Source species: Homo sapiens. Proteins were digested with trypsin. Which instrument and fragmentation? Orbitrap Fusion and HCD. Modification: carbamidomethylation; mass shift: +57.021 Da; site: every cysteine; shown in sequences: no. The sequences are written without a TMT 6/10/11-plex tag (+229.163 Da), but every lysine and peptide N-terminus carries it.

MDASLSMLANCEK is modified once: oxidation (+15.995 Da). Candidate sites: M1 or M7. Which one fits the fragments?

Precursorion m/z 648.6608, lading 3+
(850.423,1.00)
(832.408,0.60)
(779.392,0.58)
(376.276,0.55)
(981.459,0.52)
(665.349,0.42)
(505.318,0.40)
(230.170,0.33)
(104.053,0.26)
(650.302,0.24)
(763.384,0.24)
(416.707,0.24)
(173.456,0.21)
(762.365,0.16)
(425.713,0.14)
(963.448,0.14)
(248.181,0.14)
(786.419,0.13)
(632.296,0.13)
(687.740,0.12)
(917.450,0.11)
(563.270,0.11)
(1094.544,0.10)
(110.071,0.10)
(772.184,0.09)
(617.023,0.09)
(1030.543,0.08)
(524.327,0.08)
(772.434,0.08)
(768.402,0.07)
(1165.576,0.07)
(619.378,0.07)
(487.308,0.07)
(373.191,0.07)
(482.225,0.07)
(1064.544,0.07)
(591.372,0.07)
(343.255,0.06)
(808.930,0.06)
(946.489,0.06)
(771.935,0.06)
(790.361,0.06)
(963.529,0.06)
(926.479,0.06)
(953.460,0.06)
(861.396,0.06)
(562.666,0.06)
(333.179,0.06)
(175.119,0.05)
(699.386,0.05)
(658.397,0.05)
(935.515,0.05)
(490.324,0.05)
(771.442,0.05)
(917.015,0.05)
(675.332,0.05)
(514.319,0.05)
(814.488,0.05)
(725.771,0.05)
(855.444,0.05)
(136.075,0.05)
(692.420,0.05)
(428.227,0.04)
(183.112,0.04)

Modified at M1: M(ox)DASLSMLANCEK. Evidence: b3 at 563.270, b4 at 650.302 and b5 at 763.384. Fits M1. Does not fit M7.

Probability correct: 99%
Fragment ions: {"104.053": "immonium M", "230.170": "cleaved tag", "333.179": "y3++", "376.276": "y1", "487.308": "y2-H2O", "505.318": "y2", "563.270": "b3", "632.296": "b4-H2O", "650.302": "b4", "665.349": "y3", "699.386": "b5-CH4SO", "762.365": "y4-NH3", "763.384": "b5", "779.392": "y4", "786.419": "b6-CH4SO", "832.408": "b6-H2O", "850.423": "b6", "946.489": "y6-NH3", "953.460": "a7", "963.448": "b7-H2O", "981.459": "b7", "1030.543": "b8-CH4SO", "1094.544": "b8", "1165.576": "b9"}